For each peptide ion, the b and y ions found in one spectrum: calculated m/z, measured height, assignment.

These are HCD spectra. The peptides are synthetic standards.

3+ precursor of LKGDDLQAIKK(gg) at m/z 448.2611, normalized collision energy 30
242.186	30	b2
251.671	1	y3++
261.156	26	y1
265.134	10	b5++
287.190	1	y4++
299.208	3	b3
321.676	10	b6++
351.219	1	y5++
385.706	10	b7++
389.251	56	y2
414.235	8	b4
421.224	3	b8++
502.335	24	y3
529.262	100	b5
573.372	62	y4
642.346	46	b6
701.430	12	y5
770.404	11	b7
814.515	2	y6
841.441	11	b8
954.525	6	b9
1044.568	5	y8
1082.620	1	b10

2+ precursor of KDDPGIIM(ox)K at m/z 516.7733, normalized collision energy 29
147.113	14	y1
244.129	12	b2
294.148	29	y2
337.699	2	y6++
359.156	68	b3
407.232	18	y3
513.230	3	b5
520.316	2	y4
577.338	5	y5
626.314	23	b6
674.391	100	y6
739.398	21	b7
789.417	12	y7
886.434	8	b8
904.444	25	y8

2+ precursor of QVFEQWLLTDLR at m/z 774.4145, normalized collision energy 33
175.119	12	y1
228.134	33	b2
288.203	100	y2
375.203	10	b3
403.230	12	y3
504.278	27	y4
617.362	47	y5
632.304	2	b5
730.446	54	y6
818.383	2	b6
916.525	67	y7
931.467	2	b7
1044.584	37	y8
1173.626	33	y9
1320.695	76	y10
1419.763	4	y11

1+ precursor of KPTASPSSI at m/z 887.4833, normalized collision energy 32
226.155	22	b2
327.203	9	b3
398.240	13	b4
403.219	38	y4
485.272	100	b5
490.251	20	y5
669.357	7	b7
756.389	15	b8
759.388	36	y8

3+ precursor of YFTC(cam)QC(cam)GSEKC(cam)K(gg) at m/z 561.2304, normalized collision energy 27
261.156	12	y1
311.139	37	b2
383.182	5	y5++
412.187	7	b3
421.186	10	y2
491.708	10	y7++
549.281	13	y3
555.737	5	y8++
635.752	24	y9++
678.324	13	y4
686.276	100	y10++
759.810	29	y11++
765.356	22	y5
822.377	29	y6
982.408	21	y7
1110.467	11	y8

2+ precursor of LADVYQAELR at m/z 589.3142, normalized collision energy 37
175.119	25	y1
185.128	44	b2
288.203	40	y2
300.155	90	b3
390.206	1	y6++
399.224	4	b4
417.246	8	y3
488.283	30	y4
616.341	43	y5
779.405	100	y6
878.473	32	y7
993.500	61	y8
1064.537	26	y9

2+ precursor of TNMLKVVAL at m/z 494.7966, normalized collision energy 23
132.102	73	y1
203.139	82	y2
216.098	100	b2
302.207	5	y3
344.197	1	b6++
347.138	30	b3
387.251	5	y7++
393.731	5	b7++
401.276	4	y4
429.249	18	b8++
444.273	5	y8++
460.222	15	b4
529.371	32	y5
588.317	5	b5
642.455	58	y6
687.386	24	b6
773.495	94	y7
786.454	74	b7
857.491	73	b8
887.538	7	y8

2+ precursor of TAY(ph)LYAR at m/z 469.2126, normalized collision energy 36
173.092	34	b2
175.119	65	y1
246.156	35	y2
409.219	54	y3
416.122	18	b3
418.689	5	y6++
522.303	80	y4
765.333	100	y5
836.370	34	y6

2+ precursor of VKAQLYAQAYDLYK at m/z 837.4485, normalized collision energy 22
147.113	20	y1
228.171	62	b2
299.208	17	b3
310.176	31	y2
423.260	31	y3
427.266	21	b4
538.287	20	y4
540.350	48	b5
626.322	4	b11++
682.864	6	b12++
701.350	23	y5
703.414	36	b6
723.867	7	y12++
764.396	12	b13++
772.388	36	y6
774.451	22	b7
787.914	53	y13++
900.446	38	y7
902.509	18	b8
971.483	69	y8
973.547	16	b9
1134.547	100	y9
1136.610	11	b10
1247.631	41	y10
1251.637	24	b11
1364.721	20	b12
1375.689	26	y11
1446.726	71	y12
1527.784	7	b13

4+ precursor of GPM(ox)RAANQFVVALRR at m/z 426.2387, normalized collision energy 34
155.081	11	b2
175.119	100	y1
229.613	6	b4++
258.174	9	y4++
300.650	4	b6++
307.708	37	y5++
331.220	2	y2
357.243	52	y6++
357.671	4	b7++
430.777	75	y7++
444.304	4	y3
458.218	5	b4
467.613	7	y12+++
494.806	37	y8++
515.341	11	y4
516.624	15	y13+++
529.255	5	b5
551.828	23	y9++
587.346	6	y10++
600.292	11	b6
622.865	7	y11++
713.478	4	y6
714.335	5	b7

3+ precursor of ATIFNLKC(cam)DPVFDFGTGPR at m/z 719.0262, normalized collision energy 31
173.092	15	b2
175.119	3	y1
272.172	2	y2
286.176	8	b3
329.193	8	y3
430.241	7	y4
433.245	11	b4
448.717	3	y8++
487.262	33	y5
532.266	1	b9++
546.777	17	y10++
580.792	1	b10++
604.291	1	y11++
634.331	48	y6
684.306	1	y12++
748.354	3	y13++
749.358	48	y7
788.466	6	b7
804.896	2	y14++
861.917	15	y15++
896.426	100	y8
935.451	19	y16++
948.497	2	b8
991.993	4	y17++
995.495	9	y9
1063.524	9	b9
1092.547	38	y10
1160.577	2	b10
1207.574	12	y11
1259.645	4	b11
1367.605	15	y12

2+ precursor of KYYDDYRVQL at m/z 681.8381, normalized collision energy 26
260.160	3	y2
292.166	18	b2
455.229	8	b3
502.727	1	b7++
515.330	4	y4
552.261	3	b8++
570.256	12	b4
616.291	20	b9++
617.791	2	y9++
678.393	49	y5
685.283	21	b5
793.420	24	y6
848.346	1	b6
908.447	30	y7
1004.447	3	b7
1071.510	100	y8
1103.516	4	b8
1234.574	80	y9

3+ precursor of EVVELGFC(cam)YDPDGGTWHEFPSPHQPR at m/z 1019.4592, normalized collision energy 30
175.119	2	y1
229.118	57	b2
272.172	23	y2
328.187	17	b3
400.230	6	y3
457.229	21	b4
627.335	2	b6
634.342	16	y5
721.374	8	y6
816.887	28	y14++
818.427	47	y7
922.927	100	y16++
934.434	3	b8
965.495	31	y8
980.440	9	y17++
1061.972	11	y18++
1094.538	19	y9
1141.987	16	y19++
1215.521	13	y20++
1231.597	14	y10
1244.032	32	y21++
1300.574	14	y22++
1365.095	2	y23++
1417.676	2	y11
1632.767	7	y14